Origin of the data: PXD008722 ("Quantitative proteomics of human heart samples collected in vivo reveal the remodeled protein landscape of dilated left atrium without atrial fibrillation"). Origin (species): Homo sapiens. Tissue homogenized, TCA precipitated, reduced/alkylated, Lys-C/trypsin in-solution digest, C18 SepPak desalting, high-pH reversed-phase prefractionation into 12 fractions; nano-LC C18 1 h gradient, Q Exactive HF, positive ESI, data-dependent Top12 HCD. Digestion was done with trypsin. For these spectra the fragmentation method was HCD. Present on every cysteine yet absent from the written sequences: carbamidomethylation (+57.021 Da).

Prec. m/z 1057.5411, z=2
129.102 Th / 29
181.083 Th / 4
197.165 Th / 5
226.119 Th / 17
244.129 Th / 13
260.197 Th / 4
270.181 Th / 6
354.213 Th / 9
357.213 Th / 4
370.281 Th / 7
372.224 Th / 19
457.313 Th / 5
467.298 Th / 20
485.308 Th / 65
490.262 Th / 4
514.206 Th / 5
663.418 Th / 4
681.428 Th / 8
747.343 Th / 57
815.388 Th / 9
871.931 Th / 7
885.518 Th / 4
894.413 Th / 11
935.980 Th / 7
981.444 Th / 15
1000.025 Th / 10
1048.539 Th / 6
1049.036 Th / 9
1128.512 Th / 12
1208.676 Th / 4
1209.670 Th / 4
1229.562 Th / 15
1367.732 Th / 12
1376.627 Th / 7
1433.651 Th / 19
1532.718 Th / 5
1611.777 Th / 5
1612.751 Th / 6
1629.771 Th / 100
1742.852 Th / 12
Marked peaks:
mz,ion
490.262,y4
747.343,y6
894.413,y7
981.444,y8
1128.512,y9
1229.562,y10
1376.627,y11
1433.651,y12
1532.718,y13
1629.771,y14
815.388,y14²⁺
1742.852,y15
871.931,y15²⁺
935.980,y16²⁺
1000.025,y17²⁺
244.129,b2
372.224,b3
485.308,b4
681.428,b6
885.518,b8
1367.732,b12
129.102,y1-H2O
1612.751,y14-NH3
226.119,b2-H2O
354.213,b3-H2O
467.298,b4-H2O
663.418,b6-H2O
457.313,a4
1048.539,prec-H2O²⁺
1049.036,prec-NH3²⁺
370.281,int KKL
514.206,int PCQQ
Peptide candidates: {"DKKLPVGFTFSFPCQQSK": "99%"}
Precursor mass error: +0.5 ppm
Explained intensity: 94%
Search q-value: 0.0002
Source protein: Hexokinase-1 (HK1, P19367)
Protein positions: 145-162
Species: Homo sapiens
Observed mass: 2113.068 Da